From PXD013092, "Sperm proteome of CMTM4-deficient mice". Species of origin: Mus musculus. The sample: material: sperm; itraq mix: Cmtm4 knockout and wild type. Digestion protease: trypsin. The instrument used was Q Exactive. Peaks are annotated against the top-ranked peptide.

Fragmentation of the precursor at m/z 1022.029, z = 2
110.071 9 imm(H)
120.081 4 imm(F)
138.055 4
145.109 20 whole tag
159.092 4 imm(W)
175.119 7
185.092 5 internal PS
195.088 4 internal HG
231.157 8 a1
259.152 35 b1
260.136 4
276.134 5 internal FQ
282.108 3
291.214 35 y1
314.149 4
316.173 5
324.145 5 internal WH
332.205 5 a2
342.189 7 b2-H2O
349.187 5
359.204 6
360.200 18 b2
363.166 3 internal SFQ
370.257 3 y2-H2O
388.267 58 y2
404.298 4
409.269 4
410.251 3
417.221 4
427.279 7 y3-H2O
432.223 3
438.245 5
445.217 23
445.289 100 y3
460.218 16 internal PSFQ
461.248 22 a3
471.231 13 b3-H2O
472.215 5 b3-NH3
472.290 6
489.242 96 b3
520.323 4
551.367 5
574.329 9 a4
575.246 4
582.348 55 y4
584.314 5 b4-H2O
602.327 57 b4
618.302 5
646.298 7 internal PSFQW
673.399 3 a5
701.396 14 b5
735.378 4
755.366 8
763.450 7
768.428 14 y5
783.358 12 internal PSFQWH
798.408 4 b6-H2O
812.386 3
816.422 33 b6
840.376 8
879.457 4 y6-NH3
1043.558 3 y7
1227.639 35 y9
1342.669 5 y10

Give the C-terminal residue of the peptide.
The residue is lysine (K).

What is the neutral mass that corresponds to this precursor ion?
2042.043 Da, i.e. (m/z − 1.00728) × 2.

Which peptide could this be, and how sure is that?
  [iTRAQ4plex]-NTELVDPSFQWHGPK[iTRAQ4plex]	99%

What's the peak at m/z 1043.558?
At m/z 1043.558: y7, corresponding to the last 7 residues (FQWHGPK), charge 1+.

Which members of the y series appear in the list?
y1, y2, y3, y4, y5, y7, y9 and y10.